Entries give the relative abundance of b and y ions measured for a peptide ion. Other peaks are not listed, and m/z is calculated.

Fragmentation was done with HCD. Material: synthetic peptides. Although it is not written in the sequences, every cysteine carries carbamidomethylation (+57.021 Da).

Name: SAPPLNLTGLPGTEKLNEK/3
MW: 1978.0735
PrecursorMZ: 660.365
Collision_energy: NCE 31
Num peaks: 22
147.113 88 y1
159.076 103 b2
256.129 59 b3
276.155 29 y2
390.198 88 y3
431.237 44 y7^2
459.748 29 y8^2
503.282 88 y4
508.275 999 y9^2
593.327 73 y11^2
631.377 118 y5
643.851 29 y12^2
693.393 367 b7
757.415 59 y14^2
760.420 73 y6
861.468 59 y7
862.483 176 y16^2
911.009 338 y17^2
918.489 162 y8
1015.542 485 y9
1185.647 59 y11
1286.695 29 y12

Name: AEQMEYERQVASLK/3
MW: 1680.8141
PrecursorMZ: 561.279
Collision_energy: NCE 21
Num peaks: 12
201.087 260 b2
329.146 90 b3
401.251 20 y7^2
418.266 20 y4
460.186 10 b4
465.772 20 y8^2
547.304 90 y9^2
589.229 10 b5
611.825 150 y10^2
677.345 400 y11^2
741.375 999 y12^2
805.896 60 y13^2

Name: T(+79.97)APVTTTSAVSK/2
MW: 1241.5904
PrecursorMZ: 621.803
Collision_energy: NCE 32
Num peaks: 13
147.113 100 y1
234.145 310 y2
333.213 60 y3
404.250 30 y4
491.282 50 y5
495.777 999 y10^2
531.295 60 y11^2
592.330 90 y6
693.378 200 y7
794.425 869 y8
893.494 629 y9
990.547 480 y10
1061.584 130 y11

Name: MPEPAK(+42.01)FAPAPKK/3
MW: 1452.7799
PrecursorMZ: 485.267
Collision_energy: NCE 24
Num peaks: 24
147.113 40 y1
229.101 20 b2
270.679 220 y5^2
306.197 70 y6^2
348.673 320 b6^2
358.143 50 b3
372.261 200 y3
379.732 10 y7^2
422.207 130 b7^2
443.298 40 y4
457.726 60 b8^2
464.784 10 y8^2
526.233 20 b5
540.350 999 y5
548.829 250 y10^2
611.388 130 y6
613.351 60 y11^2
654.344 20 b12^2
661.877 689 y12^2
696.339 400 b6
758.456 120 y7
843.407 350 b7
914.444 80 b8
1096.651 50 y10

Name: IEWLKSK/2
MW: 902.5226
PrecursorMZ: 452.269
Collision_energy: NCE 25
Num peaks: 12
147.113 20 y1
234.145 50 y2
243.134 430 b2
331.205 90 y5^2
362.240 90 y3
395.727 60 y6^2
429.213 60 b3
475.324 140 y4
542.297 10 b4
661.403 999 y5
757.424 20 b6
790.446 410 y6

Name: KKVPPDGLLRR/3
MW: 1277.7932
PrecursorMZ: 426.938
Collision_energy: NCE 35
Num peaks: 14
129.102 480 b2^2
175.119 250 y1
257.197 50 b2
307.708 360 y5^2
356.266 60 b3
365.222 50 y6^2
413.748 190 y7^2
462.275 999 y8^2
511.809 320 y9^2
575.856 120 y10^2
614.410 80 y5
665.398 10 b6
826.489 60 y7
923.542 30 y8